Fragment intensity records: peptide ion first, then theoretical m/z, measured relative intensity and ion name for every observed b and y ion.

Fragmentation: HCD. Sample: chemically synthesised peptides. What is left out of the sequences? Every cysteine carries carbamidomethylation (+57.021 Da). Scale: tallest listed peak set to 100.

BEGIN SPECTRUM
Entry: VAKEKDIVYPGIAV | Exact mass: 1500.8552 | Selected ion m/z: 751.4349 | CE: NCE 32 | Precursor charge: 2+
m/z (Th);intensity;Ion
118.086;11;y(1)
171.113;17;b(2)
189.123;38;y(2)
299.208;5;b(3)
302.207;5;y(3)
359.229;1;y(4)
428.250;15;b(4)
442.266;3;b(8)++
456.282;100;y(5)
523.798;11;b(9)++
556.345;6;b(5)
572.324;9;b(10)++
600.835;36;b(11)++
619.345;30;y(6)
657.377;18;b(12)++
671.372;8;b(6)
692.895;7;b(13)++
784.456;21;b(7)
883.525;37;b(8)
1046.588;89;b(9)
1143.641;8;b(10)
1200.662;31;b(11)
1313.746;12;b(12)
END SPECTRUM

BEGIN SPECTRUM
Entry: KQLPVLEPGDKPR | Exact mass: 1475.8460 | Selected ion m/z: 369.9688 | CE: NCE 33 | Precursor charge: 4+
m/z (Th);intensity;Ion
175.119;15;y(1)
257.161;6;b(2)
272.172;13;y(2)
286.661;5;y(5)++
335.188;100;y(6)++
370.245;65;b(3)
399.709;2;y(7)++
400.267;20;y(3)
456.251;3;y(8)++
467.298;16;b(4)
515.294;5;y(4)
566.366;6;b(5)
572.315;19;y(5)
669.368;32;y(6)
798.410;2;y(7)
END SPECTRUM

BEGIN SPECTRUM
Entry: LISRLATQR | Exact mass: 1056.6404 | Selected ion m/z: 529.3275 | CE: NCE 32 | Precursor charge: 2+
m/z (Th);intensity;Ion
175.119;100;y(1)
227.175;40;b(2)
303.178;6;y(2)
314.207;4;b(3)
372.727;7;y(6)++
404.225;12;y(3)
416.243;15;y(7)++
470.309;19;b(4)
472.785;9;y(8)++
475.262;28;y(4)
583.393;7;b(5)
588.346;49;y(5)
654.430;21;b(6)
755.477;22;b(7)
831.480;4;y(7)
883.536;55;b(8)
END SPECTRUM

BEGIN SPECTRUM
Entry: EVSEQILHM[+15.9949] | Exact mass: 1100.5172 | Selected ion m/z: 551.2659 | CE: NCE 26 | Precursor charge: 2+
m/z (Th);intensity;Ion
166.053;7;y(1)
229.118;26;b(2)
303.112;38;y(2)
316.150;3;b(3)
329.173;4;y(5)++
393.694;3;y(6)++
416.196;42;y(3)
437.210;21;y(7)++
445.193;2;b(4)
486.745;3;y(8)++
529.280;39;y(4)
573.251;2;b(5)
657.339;37;y(5)
686.336;3;b(6)
786.381;16;y(6)
799.420;1;b(7)
873.413;100;y(7)
936.479;2;b(8)
END SPECTRUM

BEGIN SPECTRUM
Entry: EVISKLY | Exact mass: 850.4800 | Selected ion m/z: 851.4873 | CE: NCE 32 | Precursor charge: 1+
m/z (Th);intensity;Ion
182.081;3;y(1)
229.118;100;b(2)
295.165;12;y(2)
342.202;54;b(3)
423.260;36;y(3)
429.234;33;b(4)
510.292;35;y(4)
557.329;25;b(5)
623.376;11;y(5)
670.413;87;b(6)
END SPECTRUM

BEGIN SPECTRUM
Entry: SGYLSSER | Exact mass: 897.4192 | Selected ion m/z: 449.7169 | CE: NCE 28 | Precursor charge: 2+
m/z (Th);intensity;Ion
145.061;8;b(2)
175.119;5;y(1)
296.158;2;y(5)++
304.162;2;y(2)
308.124;41;b(3)
377.690;6;y(6)++
391.194;13;y(3)
421.208;3;b(4)
478.226;100;y(4)
591.310;73;y(5)
754.373;12;y(6)
811.394;5;y(7)
END SPECTRUM

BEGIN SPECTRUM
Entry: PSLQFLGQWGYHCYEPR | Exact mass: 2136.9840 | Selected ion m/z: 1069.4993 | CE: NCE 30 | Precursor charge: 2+
m/z (Th);intensity;Ion
175.119;7;y(1)
185.092;23;b(2)
272.172;74;y(2)
298.176;14;b(3)
401.214;15;y(3)
426.235;43;b(4)
564.278;13;y(4)
573.303;34;b(5)
686.387;16;b(6)
724.308;25;y(5)
726.809;6;y(11)++
783.351;5;y(12)++
861.367;39;y(6)
871.467;13;b(8)
977.457;6;y(15)++
1020.973;11;y(16)++
1024.431;17;y(7)
1081.452;56;y(8)
1267.531;58;y(9)
1395.590;20;y(10)
1414.690;7;b(12)
1452.611;100;y(11)
1565.695;41;y(12)
1712.764;23;y(13)
END SPECTRUM

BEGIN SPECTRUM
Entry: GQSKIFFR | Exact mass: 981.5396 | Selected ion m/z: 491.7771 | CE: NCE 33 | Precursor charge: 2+
m/z (Th);intensity;Ion
175.119;27;y(1)
186.087;35;b(2)
273.119;7;b(3)
322.187;11;y(2)
355.721;5;y(5)++
399.237;10;y(6)++
401.214;1;b(4)
463.266;2;y(7)++
469.256;65;y(3)
514.298;5;b(5)
582.340;90;y(4)
661.367;1;b(6)
710.435;35;y(5)
797.467;100;y(6)
END SPECTRUM

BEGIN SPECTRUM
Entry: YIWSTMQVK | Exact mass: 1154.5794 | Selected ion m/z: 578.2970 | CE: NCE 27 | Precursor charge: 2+
m/z (Th);intensity;Ion
147.113;3;y(1)
246.181;2;y(2)
277.155;23;b(2)
374.240;3;y(3)
440.223;7;y(7)++
463.234;2;b(3)
496.765;1;y(8)++
505.280;4;y(4)
550.266;1;b(4)
606.328;8;y(5)
693.360;28;y(6)
879.439;100;y(7)
992.523;3;y(8)
END SPECTRUM

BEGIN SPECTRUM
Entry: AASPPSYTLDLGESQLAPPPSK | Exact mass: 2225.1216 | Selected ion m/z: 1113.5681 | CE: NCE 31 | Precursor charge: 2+
m/z (Th);intensity;Ion
143.081;1;b(2)
230.114;2;b(3)
331.198;9;y(3)
428.250;26;y(4)
511.251;1;b(6)
525.303;100;y(5)
596.340;8;y(6)
674.314;3;b(7)
709.424;1;y(7)
775.362;5;b(8)
888.446;3;b(9)
924.515;3;y(9)
999.015;28;y(19)++
1110.579;7;y(11)
1223.663;4;y(12)
1338.690;4;y(13)
1451.774;2;y(14)
1552.822;3;y(15)
1899.970;1;y(18)
END SPECTRUM

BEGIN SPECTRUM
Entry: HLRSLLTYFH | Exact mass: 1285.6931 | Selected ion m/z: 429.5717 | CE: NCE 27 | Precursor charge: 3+
m/z (Th);intensity;Ion
156.077;100;y(1)
204.129;3;b(3)++
247.645;4;b(4)++
251.150;4;b(2)
303.145;15;y(2)
304.187;13;b(5)++
360.729;14;b(6)++
411.253;28;b(7)++
466.208;5;y(3)
492.785;25;b(8)++
518.782;4;y(8)++
566.319;10;b(9)++
567.256;11;y(4)
575.324;34;y(9)++
607.367;6;b(5)
680.340;3;y(5)
720.452;5;b(6)
821.499;11;b(7)
984.562;19;b(8)
END SPECTRUM

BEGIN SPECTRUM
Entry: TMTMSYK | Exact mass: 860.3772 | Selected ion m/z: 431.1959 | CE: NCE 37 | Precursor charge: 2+
m/z (Th);intensity;Ion
147.113;95;y(1)
233.095;86;b(2)
310.176;82;y(2)
334.143;4;b(3)
397.208;100;y(3)
465.184;8;b(4)
528.249;30;y(4)
629.296;61;y(5)
760.337;8;y(6)
END SPECTRUM